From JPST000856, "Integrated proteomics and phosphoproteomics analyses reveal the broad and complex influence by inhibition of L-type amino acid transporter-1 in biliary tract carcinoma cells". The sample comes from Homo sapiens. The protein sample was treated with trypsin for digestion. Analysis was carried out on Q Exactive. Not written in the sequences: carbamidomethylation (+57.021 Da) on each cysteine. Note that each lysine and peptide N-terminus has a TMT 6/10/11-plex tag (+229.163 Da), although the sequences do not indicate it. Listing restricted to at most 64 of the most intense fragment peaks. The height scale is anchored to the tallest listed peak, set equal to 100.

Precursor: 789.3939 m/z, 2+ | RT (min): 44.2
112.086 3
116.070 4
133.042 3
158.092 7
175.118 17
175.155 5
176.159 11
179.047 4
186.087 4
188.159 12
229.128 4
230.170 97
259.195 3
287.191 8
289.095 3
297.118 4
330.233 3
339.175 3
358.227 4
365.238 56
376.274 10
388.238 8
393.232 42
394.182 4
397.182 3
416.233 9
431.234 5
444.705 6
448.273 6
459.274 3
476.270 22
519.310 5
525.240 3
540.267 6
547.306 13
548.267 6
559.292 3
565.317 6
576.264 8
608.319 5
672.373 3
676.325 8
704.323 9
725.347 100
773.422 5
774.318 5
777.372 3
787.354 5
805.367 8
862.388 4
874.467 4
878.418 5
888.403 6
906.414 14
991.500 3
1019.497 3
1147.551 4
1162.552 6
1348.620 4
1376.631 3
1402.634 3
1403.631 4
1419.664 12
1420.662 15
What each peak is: {"175.118": "y1 +R", "431.234": "y4 +GQA", "559.292": "y5 +Q", "672.373": "y6 +I", "773.422": "y7 +T", "874.467": "y8 +T", "1162.552": "y10 +CQ", "287.191": "b1 +G", "416.233": "b2 +E", "576.264": "b3 +C", "704.323": "b4 +Q", "805.367": "b5 +T", "906.414": "b6 +T", "1019.497": "b7 +I", "1147.551": "b8 +Q", "158.092": "y1-17", "229.128": "y2-17", "787.354": "b5-18", "888.403": "b6-18", "259.195": "a1", "388.238": "a2", "548.267": "a3", "676.325": "a4", "777.372": "a5", "878.418": "a6", "991.500": "a7", "112.086": "immonium R-17", "133.042": "immonium C(cam)", "230.170": "intact tag"}
Sequence: GECQTTIQGQAR (probable)
Mods: only the fixed ones | Molecular formula: C60[13C]4H109N20[15N]O23S | Backbone bonds with an ion: 9 of 11 | Protein's organism: Homo sapiens